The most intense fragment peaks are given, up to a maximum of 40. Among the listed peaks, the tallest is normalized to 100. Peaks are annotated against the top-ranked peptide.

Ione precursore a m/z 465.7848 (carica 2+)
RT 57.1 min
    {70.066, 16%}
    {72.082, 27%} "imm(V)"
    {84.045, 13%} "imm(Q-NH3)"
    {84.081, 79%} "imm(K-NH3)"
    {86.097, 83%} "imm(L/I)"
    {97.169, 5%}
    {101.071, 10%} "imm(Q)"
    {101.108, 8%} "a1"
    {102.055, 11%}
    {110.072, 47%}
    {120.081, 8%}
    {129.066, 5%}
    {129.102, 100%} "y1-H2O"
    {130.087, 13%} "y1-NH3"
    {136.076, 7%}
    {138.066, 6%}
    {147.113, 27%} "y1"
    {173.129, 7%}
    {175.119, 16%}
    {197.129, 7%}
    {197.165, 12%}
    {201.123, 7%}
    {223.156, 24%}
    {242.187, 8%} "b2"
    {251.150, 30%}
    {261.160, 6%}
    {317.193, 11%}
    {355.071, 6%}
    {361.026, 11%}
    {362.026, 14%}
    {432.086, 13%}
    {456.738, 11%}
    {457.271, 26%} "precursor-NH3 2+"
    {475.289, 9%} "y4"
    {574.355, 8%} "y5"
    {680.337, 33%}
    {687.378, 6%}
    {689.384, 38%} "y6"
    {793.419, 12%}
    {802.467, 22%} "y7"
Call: KIDVSQIK
Conf.: 99%
Other contenders: none
Elemental formula: C41H75N11O13; Mass error: +0.5 ppm; Explained intensity: 59%; Bonds covered: 5 of 7; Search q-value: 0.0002; Observed mass: 929.555 Da

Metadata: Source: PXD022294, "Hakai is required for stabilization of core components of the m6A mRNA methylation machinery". Sample species: Drosophila melanogaster. Sample conditions: strain: S2R+; material: cells; genotype: control knockdown (lacZ dsRNA). Enzyme used for proteolysis: trypsin. The mass spectrometer used was Q Exactive Plus, with HCD as the fragmentation method.